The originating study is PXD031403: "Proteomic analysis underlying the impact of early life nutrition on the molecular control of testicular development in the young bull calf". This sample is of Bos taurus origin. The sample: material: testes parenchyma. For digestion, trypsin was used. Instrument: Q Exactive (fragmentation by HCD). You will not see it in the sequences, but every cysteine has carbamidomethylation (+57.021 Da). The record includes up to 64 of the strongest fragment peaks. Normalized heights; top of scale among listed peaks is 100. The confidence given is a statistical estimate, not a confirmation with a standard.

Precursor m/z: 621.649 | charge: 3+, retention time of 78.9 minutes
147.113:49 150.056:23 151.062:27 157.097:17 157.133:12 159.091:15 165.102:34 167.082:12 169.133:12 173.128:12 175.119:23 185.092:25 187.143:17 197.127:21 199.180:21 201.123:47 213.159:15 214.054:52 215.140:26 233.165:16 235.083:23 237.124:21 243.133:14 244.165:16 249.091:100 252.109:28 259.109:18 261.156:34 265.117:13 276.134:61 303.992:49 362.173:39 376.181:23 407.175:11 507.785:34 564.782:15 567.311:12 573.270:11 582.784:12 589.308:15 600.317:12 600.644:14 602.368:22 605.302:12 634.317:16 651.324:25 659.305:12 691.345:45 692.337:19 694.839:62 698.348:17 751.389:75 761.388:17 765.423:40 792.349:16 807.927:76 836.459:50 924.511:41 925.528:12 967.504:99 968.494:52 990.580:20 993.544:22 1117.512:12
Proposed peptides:
1) TM(ox)IISPERLDPFADGGK [99%]
Modified residues: oxidation on M2; Molecular formula: C81H131N21O27S; Calculated mass: 1861.9244 Da; Bond coverage: 8 of 16; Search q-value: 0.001; Species: Bos taurus
Fragment matches: 147.113 y1; 185.092 b2-CH4SO; 249.091 b2; 261.156 y3; 362.173 b3; 376.181 y4; 600.317 p-CH4SO(3+); 651.324 y12(2+); 691.345 y7; 694.839 y13(2+); 751.389 y14(2+); 807.927 y15(2+)